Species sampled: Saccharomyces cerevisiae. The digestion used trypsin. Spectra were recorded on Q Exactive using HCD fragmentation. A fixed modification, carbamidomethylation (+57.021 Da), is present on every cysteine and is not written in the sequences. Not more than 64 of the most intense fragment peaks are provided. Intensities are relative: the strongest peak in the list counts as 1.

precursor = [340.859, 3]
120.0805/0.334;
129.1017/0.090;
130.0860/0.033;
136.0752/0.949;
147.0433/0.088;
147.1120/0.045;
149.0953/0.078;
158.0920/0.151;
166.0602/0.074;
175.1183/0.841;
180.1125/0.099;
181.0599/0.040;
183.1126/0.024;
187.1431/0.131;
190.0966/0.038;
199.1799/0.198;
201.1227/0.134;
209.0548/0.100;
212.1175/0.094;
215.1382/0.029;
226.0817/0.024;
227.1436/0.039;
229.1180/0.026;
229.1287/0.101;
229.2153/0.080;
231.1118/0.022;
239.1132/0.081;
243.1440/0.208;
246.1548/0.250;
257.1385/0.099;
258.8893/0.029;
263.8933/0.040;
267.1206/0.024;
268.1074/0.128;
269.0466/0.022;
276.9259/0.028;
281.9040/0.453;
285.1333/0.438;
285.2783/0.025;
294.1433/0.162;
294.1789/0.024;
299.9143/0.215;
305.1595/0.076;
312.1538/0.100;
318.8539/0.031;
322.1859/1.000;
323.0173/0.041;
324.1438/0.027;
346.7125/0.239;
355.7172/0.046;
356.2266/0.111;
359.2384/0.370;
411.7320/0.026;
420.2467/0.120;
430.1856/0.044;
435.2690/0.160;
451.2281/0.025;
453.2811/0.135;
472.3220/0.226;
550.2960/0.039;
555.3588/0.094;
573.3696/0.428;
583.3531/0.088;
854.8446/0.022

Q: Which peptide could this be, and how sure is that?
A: YFHTLLAR, 0.99

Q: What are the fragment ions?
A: 175.1183: y1+ +R, 246.1548: y2+ +A, 359.2384: y3+ +L, 472.3220: y4+ +L, 573.3696: y5+ +T, 355.7172: y6++ +H, 158.0920: y1-NH3+, 229.1287: y2-NH3+, 555.3588: y5-H2O+, 346.7125: y6-H2O++, 420.2467: y7-H2O++, 430.1856: b3-H2O+, 187.1431: int. TL-CO, 215.1382: int. TL, 239.1132: int. HT, 257.1385: int. FH-CO, 285.1333: int. FH, 120.0805: imm F, 136.0752: imm Y

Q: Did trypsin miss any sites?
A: No missed sites.

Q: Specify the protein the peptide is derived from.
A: FAD-linked sulfhydryl oxidase ERV2 (ERV2, Q12284), residues 88 to 95.